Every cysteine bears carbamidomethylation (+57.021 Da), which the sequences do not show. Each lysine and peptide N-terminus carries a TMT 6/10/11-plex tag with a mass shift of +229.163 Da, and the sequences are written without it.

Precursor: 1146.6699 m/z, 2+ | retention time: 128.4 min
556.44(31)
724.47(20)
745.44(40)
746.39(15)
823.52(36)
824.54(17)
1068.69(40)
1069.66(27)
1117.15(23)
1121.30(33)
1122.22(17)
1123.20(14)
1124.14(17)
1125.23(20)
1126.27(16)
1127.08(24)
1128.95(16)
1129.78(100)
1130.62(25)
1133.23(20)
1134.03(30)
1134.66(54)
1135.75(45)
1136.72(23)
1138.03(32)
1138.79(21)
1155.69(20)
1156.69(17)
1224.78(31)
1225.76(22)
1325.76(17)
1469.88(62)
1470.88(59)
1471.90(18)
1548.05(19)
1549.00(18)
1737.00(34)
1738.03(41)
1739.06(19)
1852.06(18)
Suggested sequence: VINPAVGSGLSPLLPLAMSAR
Conf.: 90%
Other contenders: nothing close
PTMs: only the fixed ones; Formula: C100[13C]4H179N26[15N]O28S; Calculated mass: 2291.3238 Da; Share of listed intensity explained: 52%; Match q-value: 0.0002; Protein's organism: Homo sapiens; Neutral mass: 2291.325 Da; Order not shown by the fragments: V1-N3, P4-A5, G7-S8, G9-L10, P12-L14, P15-R21
Assigned peaks:
556.44(31) [b3+]
724.47(20) [b5+]
745.44(40) [y7+]
746.39(15) [y7+ isotope]
823.52(36) [b6+]
824.54(17) [b6+ isotope]
1068.69(40) [y10+]
1069.66(27) [y10+ isotope]
1117.15(23) [?]
1121.30(33) [?]
1122.22(17) [?]
1123.20(14) [?]
1124.14(17) [?]
1125.23(20) [?]
1126.27(16) [?]
1127.08(24) [?]
1128.95(16) [?]
1129.78(100) [?]
1130.62(25) [?]
1133.23(20) [?]
1134.03(30) [?]
1134.66(54) [?]
1135.75(45) [?]
1136.72(23) [?]
1138.03(32) [p-H2O++]
1138.79(21) [?]
1155.69(20) [y11+]
1156.69(17) [y11+ isotope]
1224.78(31) [b11+]
1225.76(22) [b11+ isotope]
1325.76(17) [y13+]
1469.88(62) [y15+]
1470.88(59) [y15+ isotope]
1471.90(18) [?]
1548.05(19) [b14+]
1549.00(18) [b14+ isotope]
1737.00(34) [y18+]
1738.03(41) [y18+ isotope]
1739.06(19) [?]
1852.06(18) [?]

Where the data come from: Source organism: Homo sapiens. Sample conditions: material: GFP-trap pulldown from cultured cells; treatment: GFP-trap pull-down; method: TMT 10plex, high-pH fractionated, SPS-MS3, Proteome Discoverer result file. The protein sample was treated with trypsin for digestion. Fragmentation: CID. The fragment scans are low resolution (about ±0.5 m/z).